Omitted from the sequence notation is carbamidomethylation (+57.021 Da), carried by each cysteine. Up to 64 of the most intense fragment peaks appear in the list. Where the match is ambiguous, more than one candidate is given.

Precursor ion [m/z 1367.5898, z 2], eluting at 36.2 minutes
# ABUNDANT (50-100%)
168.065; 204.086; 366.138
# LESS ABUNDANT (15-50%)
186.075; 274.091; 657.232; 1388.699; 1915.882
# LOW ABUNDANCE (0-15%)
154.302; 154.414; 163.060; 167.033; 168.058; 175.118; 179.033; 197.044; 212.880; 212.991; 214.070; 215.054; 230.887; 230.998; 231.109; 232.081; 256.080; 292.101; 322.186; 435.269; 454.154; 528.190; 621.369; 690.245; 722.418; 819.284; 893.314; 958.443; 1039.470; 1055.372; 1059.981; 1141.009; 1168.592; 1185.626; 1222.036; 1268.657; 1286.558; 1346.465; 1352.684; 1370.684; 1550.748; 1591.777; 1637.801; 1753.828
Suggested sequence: SYN[+1548.5448]VTSVLFR
Chance of being right: 0.90
Mass error: +0.5 ppm; Observed mass: 2733.165 Da
Labelled peaks:
175.118,y1 +R
322.186,y2 +F
435.269,y3 +L
621.369,y5 +SV
722.418,y6 +T
168.065,ox HexNAc-2H2O
186.075,ox HexNAc-H2O
204.086,ox HexNAc
274.091,ox NeuAc-H2O
292.101,ox NeuAc
366.138,ox HexHexNAc
528.190,ox Hex2HexNAc
657.232,ox HexHexNAcNeuAc
958.443,Y4++
1039.470,Y5++
1185.626,Y0
1388.699,Y1
1591.777,Y2
1753.828,Y3
1915.882,Y4

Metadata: Digestion: trypsin. Fragmentation by HCD.